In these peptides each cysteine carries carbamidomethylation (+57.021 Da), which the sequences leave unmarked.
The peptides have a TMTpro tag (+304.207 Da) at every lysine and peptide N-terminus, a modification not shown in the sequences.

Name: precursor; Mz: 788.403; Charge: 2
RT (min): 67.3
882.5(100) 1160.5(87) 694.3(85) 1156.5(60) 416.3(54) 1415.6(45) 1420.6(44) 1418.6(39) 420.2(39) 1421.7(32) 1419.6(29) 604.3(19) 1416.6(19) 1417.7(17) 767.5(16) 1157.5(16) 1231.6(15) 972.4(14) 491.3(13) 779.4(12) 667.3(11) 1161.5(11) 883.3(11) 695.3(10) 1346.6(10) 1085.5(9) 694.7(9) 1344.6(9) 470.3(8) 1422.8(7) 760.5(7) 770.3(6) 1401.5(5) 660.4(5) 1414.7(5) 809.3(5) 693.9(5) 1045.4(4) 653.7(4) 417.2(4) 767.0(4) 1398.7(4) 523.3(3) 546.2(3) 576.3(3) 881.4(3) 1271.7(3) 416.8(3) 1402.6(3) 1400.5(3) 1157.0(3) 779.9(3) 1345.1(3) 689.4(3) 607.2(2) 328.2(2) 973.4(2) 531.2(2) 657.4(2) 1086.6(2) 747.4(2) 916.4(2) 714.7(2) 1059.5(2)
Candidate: DALYDYDAIGR
Conf.: high, 99%
Modifications: only the fixed ones
Elemental formula: C64[13C]7H107N15[15N]2O23
Intensity explained: 60%
Bonds covered: 9 of 10
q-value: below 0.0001
Source protein: MoxR-like ATPase (KY5_6770c, A0A291QJP4)
What each peak is: 416.3: y4; 531.2: y5; 694.3: y6; 809.3: y7; 972.4: y8; 1085.5: y9; 1156.5: y10; 420.2: b1; 491.3: b2; 604.3: b3; 767.5: b4; 882.5: b5; 1045.4: b6; 1160.5: b7; 1231.6: b8; 1344.6: b9; 328.2: y3-17; 576.3: a3; 779.4: parent-18^2; 883.3: b5 M+1; 973.4: y8 M+1; 1086.6: y9 M+1; 1161.5: b7 M+1

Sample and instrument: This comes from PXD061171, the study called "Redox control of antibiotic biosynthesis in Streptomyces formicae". Organism of origin: Streptomyces formicae. The sample: material: whole-cell biomass; medium: SFM agar; time: 5 days growth. Proteolytic enzyme: trypsin. The fragmentation method was CID, and the measurements were made on Orbitrap Eclipse. Fragment masses are of low resolution, good to about 0.5 m/z.